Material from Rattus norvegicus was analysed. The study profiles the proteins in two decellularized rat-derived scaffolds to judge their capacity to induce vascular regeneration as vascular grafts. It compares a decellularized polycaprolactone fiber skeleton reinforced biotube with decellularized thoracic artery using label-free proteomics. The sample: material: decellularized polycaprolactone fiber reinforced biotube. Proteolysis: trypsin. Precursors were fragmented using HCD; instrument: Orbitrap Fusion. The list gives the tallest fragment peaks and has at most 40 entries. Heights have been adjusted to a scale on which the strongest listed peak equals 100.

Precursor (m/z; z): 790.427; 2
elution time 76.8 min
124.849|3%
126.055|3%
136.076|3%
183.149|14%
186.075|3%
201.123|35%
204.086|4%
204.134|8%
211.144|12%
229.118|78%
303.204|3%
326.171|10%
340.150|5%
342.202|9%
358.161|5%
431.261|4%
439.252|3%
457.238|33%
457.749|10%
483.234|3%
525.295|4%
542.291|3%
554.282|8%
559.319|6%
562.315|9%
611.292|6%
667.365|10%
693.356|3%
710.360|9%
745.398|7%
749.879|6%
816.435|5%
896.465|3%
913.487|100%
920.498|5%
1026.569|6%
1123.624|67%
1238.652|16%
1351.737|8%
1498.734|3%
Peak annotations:
204.134: y2 +GK
303.204: y3 +V
431.261: y4 +Q
559.319: y5 +Q
745.398: y6 +W
816.435: y7 +A
913.487: y8 +P
1026.569: y9 +L
1123.624: y10 +P
562.315: y10^2+
1238.652: y11 +D
1351.737: y12 +L
229.118: b2 +VE
342.202: b3 +L
554.282: b5 +DP
667.365: b6 +L
542.291: y5-17
896.465: y8-17
201.123: a2
183.149: internal-PL-28
211.144: internal-PL
326.171: internal-LDP
340.150: internal-ELD-18
358.161: internal-ELD
439.252: internal-LDPL
483.234: internal-PAWQ
611.292: internal-PAWQQ
710.360: internal-PAWQQV
Top hit: VELDPLPAWQQVGK (prob. 99%)
Mods: none
Formula: C73H114N18O21
Cleavages seen: 11 of 13
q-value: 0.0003
From protein: Intercellular adhesion molecule 1 (Icam1, Q00238)
Organism: Rattus norvegicus
Order taken from the database: V1-E2, G13-K14